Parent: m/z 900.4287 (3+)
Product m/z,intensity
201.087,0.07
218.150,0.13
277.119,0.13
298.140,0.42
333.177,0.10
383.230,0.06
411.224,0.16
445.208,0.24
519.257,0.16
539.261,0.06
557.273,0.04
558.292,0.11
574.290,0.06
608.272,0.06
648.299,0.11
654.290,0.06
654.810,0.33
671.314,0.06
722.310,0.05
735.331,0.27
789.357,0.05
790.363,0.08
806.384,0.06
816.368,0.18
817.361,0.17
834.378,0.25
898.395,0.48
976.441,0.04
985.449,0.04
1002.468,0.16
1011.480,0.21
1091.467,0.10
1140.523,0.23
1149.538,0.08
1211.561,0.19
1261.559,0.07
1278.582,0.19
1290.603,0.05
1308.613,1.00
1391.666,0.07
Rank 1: EALGWNYPAFEIPAEIYSEWDAK (0.99)
Molecular formula: C128H175N27O38
Intensity explained: 93%
Cleavages seen: 17 of 22
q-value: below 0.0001
Organism: Photorhabdus laumondii
Precursor neutral mass: 2698.264 Da
Residues whose order the peaks leave open: E1-A2, L3-W5, P8-A9, A22-K23
Identified fragments:
218.15 y2
333.18 y3
519.26 y4
648.30 y5
735.33 y6
898.40 y7
1011.48 y8
1140.52 y9
1211.56 y10
1308.61 y11
654.81 y11++
201.09 b2
557.27 b5
671.31 b6
834.38 b7
1002.47 b9
1149.54 b10
1278.58 b11
1391.67 b12
1290.60 y11-H2O
539.26 b5-H2O
654.29 b6-NH3
816.37 b7-H2O
985.45 b9-NH3
1261.56 b11-NH3
806.38 a7
277.12 int(FE)
298.14 int(PAE)
411.22 int(EIPA)
445.21 int(PAFE)
558.29 int(PAFEI)
574.29 int(PAEIY)
817.36 b7-H2O 13C

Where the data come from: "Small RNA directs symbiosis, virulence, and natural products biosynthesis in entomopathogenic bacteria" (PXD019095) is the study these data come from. Taxonomy: Photorhabdus laumondii. Protein digestion was performed with trypsin. Spectra were acquired on Q Exactive.